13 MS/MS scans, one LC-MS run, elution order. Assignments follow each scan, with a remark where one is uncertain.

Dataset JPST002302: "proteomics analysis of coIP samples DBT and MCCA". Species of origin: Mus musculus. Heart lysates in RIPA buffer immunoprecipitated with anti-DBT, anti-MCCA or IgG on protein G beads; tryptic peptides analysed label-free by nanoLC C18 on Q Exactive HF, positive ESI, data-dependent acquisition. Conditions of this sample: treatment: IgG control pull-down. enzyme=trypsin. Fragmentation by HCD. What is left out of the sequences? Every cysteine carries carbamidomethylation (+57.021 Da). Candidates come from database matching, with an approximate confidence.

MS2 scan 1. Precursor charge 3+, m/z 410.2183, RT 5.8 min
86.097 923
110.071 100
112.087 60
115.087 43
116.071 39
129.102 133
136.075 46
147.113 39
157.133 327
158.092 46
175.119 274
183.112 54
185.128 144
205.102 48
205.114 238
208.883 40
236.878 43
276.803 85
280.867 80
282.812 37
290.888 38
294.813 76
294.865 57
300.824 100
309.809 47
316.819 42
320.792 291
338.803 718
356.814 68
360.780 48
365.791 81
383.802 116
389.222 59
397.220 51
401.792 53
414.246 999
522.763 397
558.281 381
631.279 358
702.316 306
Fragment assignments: [(86.097, "imm(L/I)"), (112.087, "imm(R-17)"), (157.133, "a2"), (158.092, "y1-17"), (175.119, "y1"), (185.128, "b2"), (397.220, "y4-17"), (414.246, "y4"), (522.763, "y11^2+"), (558.281, "y12^2+")]
Sequences that fit:
1. LAGSSGR[+14.0157]GDPAAR - very weak
2. LAGSSGRGD[+14.0157]PAAR - very weak
Positional isomers that this scan does not fully resolve.

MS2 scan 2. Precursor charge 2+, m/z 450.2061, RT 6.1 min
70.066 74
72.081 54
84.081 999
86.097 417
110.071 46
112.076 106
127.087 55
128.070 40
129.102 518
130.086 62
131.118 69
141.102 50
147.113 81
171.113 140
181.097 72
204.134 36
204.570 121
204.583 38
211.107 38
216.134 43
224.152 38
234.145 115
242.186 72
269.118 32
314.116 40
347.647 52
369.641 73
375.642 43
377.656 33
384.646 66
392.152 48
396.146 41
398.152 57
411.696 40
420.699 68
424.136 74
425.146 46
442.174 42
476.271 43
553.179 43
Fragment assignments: [(84.081, "imm(K-17)"), (86.097, "imm(L/I)"), (129.102, "y1-18"), (130.086, "y1-17"), (147.113, "y1"), (216.134, "y2-18"), (234.145, "y2"), (242.186, "b2"), (396.146, "a3"), (424.136, "b3"), (476.271, "y4"), (553.179, "b4")]
Sequences that fit:
1. LKEEISK, carrying an iron(III) ion in place of three protons (+52.911 Da) at an undetermined site - strong

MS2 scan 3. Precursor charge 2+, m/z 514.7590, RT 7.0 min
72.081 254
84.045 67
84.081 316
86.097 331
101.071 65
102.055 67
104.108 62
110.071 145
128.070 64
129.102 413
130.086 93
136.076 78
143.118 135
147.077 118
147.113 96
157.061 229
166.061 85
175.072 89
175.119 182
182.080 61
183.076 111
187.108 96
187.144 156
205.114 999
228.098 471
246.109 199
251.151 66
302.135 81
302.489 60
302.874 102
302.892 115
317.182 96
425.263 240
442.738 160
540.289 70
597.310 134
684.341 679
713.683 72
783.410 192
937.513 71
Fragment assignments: [(72.081, "imm(V)"), (86.097, "imm(L/I)"), (110.071, "imm(H)"), (147.077, "a2"), (157.061, "b2-18"), (175.072, "b2"), (175.119, "y1"), (187.108, "internal VS"), (228.098, "b3-18"), (246.109, "b3"), (251.151, "internal LH"), (425.263, "y3"), (540.289, "y4"), (597.310, "y5"), (684.341, "y6"), (783.410, "y7")]
Sequences that fit:
1. SSAVSGN[+0.9840]LHR - very strong

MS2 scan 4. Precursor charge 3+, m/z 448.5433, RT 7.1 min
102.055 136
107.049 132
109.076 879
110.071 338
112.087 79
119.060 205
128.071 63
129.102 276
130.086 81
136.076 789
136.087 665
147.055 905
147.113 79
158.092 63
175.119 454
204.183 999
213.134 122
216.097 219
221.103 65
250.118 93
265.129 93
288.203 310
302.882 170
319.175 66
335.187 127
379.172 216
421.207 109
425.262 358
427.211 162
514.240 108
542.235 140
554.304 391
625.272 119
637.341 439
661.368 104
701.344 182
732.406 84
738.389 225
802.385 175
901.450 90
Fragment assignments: [(102.055, "imm(E)"), (110.071, "imm(H)"), (112.087, "imm(R-17)"), (136.076, "imm(Y)"), (136.087, "a1"), (158.092, "y1-17"), (175.119, "y1"), (213.134, "y3^2+"), (216.097, "internal TN"), (265.129, "b2"), (288.203, "y2"), (379.172, "b3"), (425.262, "y3"), (427.211, "p-64^3+"), (514.240, "a4"), (542.235, "b4"), (554.304, "y4"), (625.272, "b5-18"), (637.341, "y5-64"), (701.344, "y5"), (738.389, "y6-64"), (802.385, "y6"), (901.450, "y7-64")]
Sequences that fit:
1. [+26.0157]-HTNYTM[+15.9949]EHIR - moderate
2. [+26.0157]-HTNYTM[+15.9949]EHLR - very weak
The I/L forms fit the peaks equally well.

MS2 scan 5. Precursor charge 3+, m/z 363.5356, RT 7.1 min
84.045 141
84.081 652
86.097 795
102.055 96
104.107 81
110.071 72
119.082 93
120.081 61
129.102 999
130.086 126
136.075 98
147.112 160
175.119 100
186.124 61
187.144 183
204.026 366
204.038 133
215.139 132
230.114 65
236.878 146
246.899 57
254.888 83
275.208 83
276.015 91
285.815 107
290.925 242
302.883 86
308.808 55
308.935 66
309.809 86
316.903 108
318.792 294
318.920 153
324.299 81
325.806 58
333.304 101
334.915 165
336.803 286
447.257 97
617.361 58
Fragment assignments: [(84.045, "imm(E-18)"), (84.081, "imm(K-17)"), (86.097, "imm(L/I)"), (102.055, "imm(E)"), (129.102, "y1-18"), (130.086, "y1-17"), (147.112, "y1"), (230.114, "b2"), (275.208, "y2"), (447.257, "y4"), (617.361, "y6")]
Sequences that fit:
1. TQLEAVN[+0.9840]GKK - moderate

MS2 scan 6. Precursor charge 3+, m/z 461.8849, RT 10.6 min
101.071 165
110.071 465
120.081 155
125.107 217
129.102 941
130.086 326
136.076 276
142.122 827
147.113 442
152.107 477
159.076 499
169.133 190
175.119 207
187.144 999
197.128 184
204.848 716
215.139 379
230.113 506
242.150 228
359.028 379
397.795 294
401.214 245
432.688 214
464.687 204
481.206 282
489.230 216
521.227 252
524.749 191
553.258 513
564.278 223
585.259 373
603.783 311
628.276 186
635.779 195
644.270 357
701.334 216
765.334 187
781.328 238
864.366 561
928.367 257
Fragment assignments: [(110.071, "imm(H)"), (129.102, "y1-18"), (130.086, "y1-17"), (136.076, "imm(Y)"), (147.113, "y1"), (187.144, "a2"), (197.128, "b2-18"), (215.139, "b2"), (230.113, "internal TGA"), (242.150, "internal GAI"), (401.214, "y4-64"), (432.688, "y7-64^2+"), (464.687, "y7^2+"), (489.230, "y8-64^2+"), (521.227, "y8^2+"), (553.258, "y10-64^2+"), (564.278, "y5-64"), (585.259, "y10^2+"), (603.783, "y11-64^2+"), (628.276, "y5"), (635.779, "y11^2+"), (701.334, "y6-64"), (765.334, "y6"), (864.366, "y7-64"), (928.367, "y7")]
Sequences that fit:
1. LTGAIM[+31.9898]HYGNM[+15.9949]K - strong

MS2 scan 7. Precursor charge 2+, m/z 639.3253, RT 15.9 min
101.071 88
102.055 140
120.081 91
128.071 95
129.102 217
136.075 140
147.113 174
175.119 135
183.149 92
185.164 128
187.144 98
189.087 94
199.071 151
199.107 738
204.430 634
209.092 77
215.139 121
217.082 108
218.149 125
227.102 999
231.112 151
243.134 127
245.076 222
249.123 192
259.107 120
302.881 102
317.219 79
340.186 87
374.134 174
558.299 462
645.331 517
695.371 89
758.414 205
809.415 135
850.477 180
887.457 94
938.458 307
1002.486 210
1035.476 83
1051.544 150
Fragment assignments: [(101.071, "imm(Q)"), (102.055, "imm(E)"), (128.071, "a1"), (129.102, "y1-18"), (136.075, "imm(Y)"), (147.113, "y1"), (199.107, "a2"), (209.092, "b2-18"), (218.149, "y2"), (227.102, "b2"), (317.219, "y3"), (340.186, "b3"), (695.371, "y6"), (809.415, "y7"), (938.458, "y8"), (1051.544, "y9")]
Sequences that fit:
1. [+26.0157]-EAIENSYQVAK - strong

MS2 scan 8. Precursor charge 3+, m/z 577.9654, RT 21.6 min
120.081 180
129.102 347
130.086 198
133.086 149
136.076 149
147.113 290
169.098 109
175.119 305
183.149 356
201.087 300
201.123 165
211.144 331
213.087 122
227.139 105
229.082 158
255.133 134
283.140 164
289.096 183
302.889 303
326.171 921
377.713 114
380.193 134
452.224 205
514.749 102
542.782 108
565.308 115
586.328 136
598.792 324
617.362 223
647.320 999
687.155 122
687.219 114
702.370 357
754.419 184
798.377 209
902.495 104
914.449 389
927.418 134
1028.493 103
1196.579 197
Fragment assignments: [(136.076, "imm(Y)"), (169.098, "internal PA"), (175.119, "y1"), (183.149, "a2"), (211.144, "b2"), (213.087, "internal PD"), (283.140, "internal PAN"), (326.171, "b3"), (380.193, "internal PPAN"), (452.224, "y4"), (514.749, "y9^2+"), (565.308, "y5"), (598.792, "y11^2+"), (647.320, "y12^2+"), (702.370, "y6"), (914.449, "y8"), (1028.493, "y9"), (1196.579, "y11")]
Sequences that fit:
1. [+26.0157]-IADLPPANPDHIGGYR - strong

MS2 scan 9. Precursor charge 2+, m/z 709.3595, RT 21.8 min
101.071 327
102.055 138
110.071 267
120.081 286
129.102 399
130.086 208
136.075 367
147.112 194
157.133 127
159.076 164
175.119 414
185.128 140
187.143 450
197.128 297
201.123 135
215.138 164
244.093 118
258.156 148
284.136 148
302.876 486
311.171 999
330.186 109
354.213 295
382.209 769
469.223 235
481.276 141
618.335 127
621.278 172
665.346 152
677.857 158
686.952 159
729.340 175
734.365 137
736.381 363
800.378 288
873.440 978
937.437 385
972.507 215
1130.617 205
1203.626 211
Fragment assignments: [(110.071, "imm(H)"), (136.075, "imm(Y)"), (175.119, "y1"), (197.128, "b2"), (311.171, "b3"), (354.213, "a4"), (382.209, "b4"), (469.223, "y7^2+"), (481.276, "b5"), (618.335, "b6"), (665.346, "y5-64"), (729.340, "y5"), (736.381, "y6-64"), (800.378, "y6"), (873.440, "y7-64"), (937.437, "y7"), (972.507, "y8-64")]
Sequences that fit:
1. [+26.0157]-LGNAVHAMIM[+15.9949]YR - weak
2. [+26.0157]-LGNAVHAM[+15.9949]IMYR - very weak
Positional isomers that this scan does not fully resolve.

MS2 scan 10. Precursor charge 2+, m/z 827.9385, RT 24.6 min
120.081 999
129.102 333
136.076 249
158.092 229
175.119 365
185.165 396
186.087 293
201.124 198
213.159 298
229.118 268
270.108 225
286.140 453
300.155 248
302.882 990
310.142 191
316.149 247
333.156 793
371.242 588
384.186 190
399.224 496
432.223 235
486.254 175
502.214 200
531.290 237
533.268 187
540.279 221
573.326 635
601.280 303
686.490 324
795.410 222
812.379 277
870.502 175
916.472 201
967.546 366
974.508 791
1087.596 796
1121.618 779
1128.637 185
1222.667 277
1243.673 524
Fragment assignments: [(158.092, "y1-17"), (175.119, "y1"), (186.087, "internal GAG"), (270.108, "internal PN[+0.9840]G"), (371.242, "y3"), (974.508, "y9"), (1087.596, "y10"), (1243.673, "y12")]
Sequences that fit:
1. APN[+0.9840]GAGVLGSCSLVPVR - weak
2. APNGAGVLGSCSLVPVR isolated at M+1 - very weak
A deamidated peptide is hard to tell from a heavier isotope of the unmodified one.

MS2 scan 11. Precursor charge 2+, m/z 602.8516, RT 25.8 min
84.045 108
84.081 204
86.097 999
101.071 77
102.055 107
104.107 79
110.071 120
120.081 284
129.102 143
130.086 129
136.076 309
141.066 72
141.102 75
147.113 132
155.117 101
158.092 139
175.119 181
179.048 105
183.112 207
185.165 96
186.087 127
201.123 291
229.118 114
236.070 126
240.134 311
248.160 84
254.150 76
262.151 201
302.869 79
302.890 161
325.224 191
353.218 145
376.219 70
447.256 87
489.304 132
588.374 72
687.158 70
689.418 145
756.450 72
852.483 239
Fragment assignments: [(84.045, "imm(Q-17)"), (84.081, "imm(K-17)"), (86.097, "imm(L/I)"), (101.071, "imm(Q)"), (129.102, "y1-18"), (130.086, "y1-17"), (136.076, "imm(Y)"), (147.113, "y1"), (155.117, "a2"), (183.112, "b2"), (201.123, "internal TV"), (240.134, "b3"), (248.160, "y2"), (325.224, "a4"), (353.218, "b4"), (376.219, "y3"), (489.304, "y4"), (588.374, "y5"), (689.418, "y6"), (852.483, "y7")]
Sequences that fit:
1. [+26.0157]-VGGIYTVLQTK - strong

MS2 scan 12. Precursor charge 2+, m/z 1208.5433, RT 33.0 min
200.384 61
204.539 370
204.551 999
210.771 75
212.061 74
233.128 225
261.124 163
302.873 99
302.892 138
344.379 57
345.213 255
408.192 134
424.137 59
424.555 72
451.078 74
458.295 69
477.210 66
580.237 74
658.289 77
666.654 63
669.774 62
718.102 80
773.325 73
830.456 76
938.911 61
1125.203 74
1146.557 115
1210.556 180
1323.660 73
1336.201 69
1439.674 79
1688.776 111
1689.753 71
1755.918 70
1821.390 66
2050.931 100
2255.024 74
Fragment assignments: [(345.213, "y3"), (458.295, "y4"), (580.237, "b5"), (830.456, "y8-64"), (1146.557, "y12-64"), (1210.556, "y12"), (1323.660, "y13"), (1688.776, "y16")]
Sequences that fit:
1. N[+0.9840]GFPYFSYDLGSGDTSTM[+15.9949]IPTK isolated at M+1 - strong

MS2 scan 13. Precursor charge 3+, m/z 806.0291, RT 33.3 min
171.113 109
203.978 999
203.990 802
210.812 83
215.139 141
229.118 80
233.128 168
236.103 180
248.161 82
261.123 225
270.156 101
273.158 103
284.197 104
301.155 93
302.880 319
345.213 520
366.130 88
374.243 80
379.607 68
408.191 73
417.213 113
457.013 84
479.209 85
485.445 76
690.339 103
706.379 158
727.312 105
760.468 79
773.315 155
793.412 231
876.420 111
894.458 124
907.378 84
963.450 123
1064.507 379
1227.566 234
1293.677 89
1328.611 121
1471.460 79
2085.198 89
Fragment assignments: [(248.161, "y2"), (345.213, "y3"), (706.379, "y6"), (727.312, "b6"), (793.412, "y7"), (894.458, "y8")]
Sequences that fit:
1. N[+0.9840]GFPYFSYDLGSGDTSTM[+15.9949]IPTK isolated at M+1 - strong